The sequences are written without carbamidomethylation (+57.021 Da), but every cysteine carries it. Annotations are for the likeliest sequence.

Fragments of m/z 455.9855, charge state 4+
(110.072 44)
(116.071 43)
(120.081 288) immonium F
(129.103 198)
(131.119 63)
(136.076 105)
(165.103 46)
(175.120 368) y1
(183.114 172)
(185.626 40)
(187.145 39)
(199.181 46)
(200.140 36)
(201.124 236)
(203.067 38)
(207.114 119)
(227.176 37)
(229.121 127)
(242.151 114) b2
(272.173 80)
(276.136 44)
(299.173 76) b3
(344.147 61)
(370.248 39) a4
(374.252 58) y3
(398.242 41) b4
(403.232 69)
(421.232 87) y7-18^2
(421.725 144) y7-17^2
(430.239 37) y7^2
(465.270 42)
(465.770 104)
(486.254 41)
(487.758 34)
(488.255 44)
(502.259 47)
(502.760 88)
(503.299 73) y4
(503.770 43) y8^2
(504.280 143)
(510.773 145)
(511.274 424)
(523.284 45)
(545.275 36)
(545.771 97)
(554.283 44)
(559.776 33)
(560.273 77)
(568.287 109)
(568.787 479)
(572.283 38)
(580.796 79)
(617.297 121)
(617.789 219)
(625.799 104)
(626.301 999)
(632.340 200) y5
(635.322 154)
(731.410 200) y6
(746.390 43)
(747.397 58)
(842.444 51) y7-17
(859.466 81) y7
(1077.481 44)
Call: LQGVSDQSFQVEEAKR
Confidence: near certain
Other possibilities: none
Modifications: none
Elemental formula: C77H125N23O28
Theoretical neutral mass: 1819.9064 Da
Error: +3.5 ppm
Share of listed intensity explained: 26%
Bond coverage: 10 of 15
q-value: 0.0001
Protein match: Laminin subunit gamma-2 (LAMC2, Q13753)
Location: 858-873
Species: Homo sapiens
Order not shown by the fragments: L1-Q2, S5-S8, A14-K15

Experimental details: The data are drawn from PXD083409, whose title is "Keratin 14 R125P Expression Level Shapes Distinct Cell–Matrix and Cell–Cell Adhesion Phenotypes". Sample species: Homo sapiens. Sample conditions: material: integrin adhesion complexes from keratinocytes; time: 72 h culture; extract: DTBP-crosslinked integrin adhesion complex isolation, in-gel trypsin digestion. Digestion: trypsin. Acquisition instrument: Q Exactive HF.